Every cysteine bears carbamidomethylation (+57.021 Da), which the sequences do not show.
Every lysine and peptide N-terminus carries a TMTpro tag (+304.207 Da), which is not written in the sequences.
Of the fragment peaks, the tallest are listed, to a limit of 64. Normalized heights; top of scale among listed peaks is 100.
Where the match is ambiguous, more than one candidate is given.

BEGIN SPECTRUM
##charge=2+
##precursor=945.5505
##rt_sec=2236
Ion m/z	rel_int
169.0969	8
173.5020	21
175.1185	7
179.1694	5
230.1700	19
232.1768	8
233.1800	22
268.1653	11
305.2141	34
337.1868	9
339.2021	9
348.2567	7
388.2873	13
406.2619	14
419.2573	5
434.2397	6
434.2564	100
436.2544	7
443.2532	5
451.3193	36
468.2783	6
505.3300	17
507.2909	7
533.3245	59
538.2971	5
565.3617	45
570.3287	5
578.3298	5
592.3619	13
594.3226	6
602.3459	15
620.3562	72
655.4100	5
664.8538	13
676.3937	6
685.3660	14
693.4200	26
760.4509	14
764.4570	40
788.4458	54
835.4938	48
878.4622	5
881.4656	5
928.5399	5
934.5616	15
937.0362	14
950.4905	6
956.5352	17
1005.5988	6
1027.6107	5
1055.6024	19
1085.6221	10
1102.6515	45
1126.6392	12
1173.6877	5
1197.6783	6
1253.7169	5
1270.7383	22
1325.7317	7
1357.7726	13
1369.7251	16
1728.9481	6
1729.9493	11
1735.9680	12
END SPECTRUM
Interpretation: EVSPAPAVAAQNK (99%)
Modifications: only the fixed ones | Elemental formula: C71[13C]14H142N18[15N]4O25 | Matched intensity: 79% | Backbone bonds with an ion: 12 of 12 | Order not fixed by the main ion series: none
Annotated peaks:
ion	m/z
PA internal	169.10
PAV internal	268.17
tag ion	305.21
PAPA internal	337.19
APAV internal	339.20
a1	406.26
b1	434.26
PAPAV internal	436.25
y1	451.32
a2	505.33
PAPAVA internal	507.29
b2	533.32
PAVAAQ internal	538.30
y2	565.36
a3	592.36
b3-H2O	602.35
b3	620.36
y3-NH3	676.39
y3	693.42
a5	760.45
y4	764.46
b5	788.45
y5	835.49
a7	928.54
y6	934.56
prec-NH3++	937.04
b7	956.54
y7	1005.60
a8	1027.61
b8	1055.60
y8-NH3	1085.62
y8	1102.65
b9	1126.64
y9	1173.69
b10	1197.68
y10-NH3	1253.72
y10	1270.74
b11	1325.73
y11	1357.77

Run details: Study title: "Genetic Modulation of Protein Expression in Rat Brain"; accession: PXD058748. The sample originates from Rattus norvegicus. Experimental condition: material: whole brain. Proteolytic enzyme: trypsin. MS instrument: Orbitrap Fusion | fragmentation: HCD.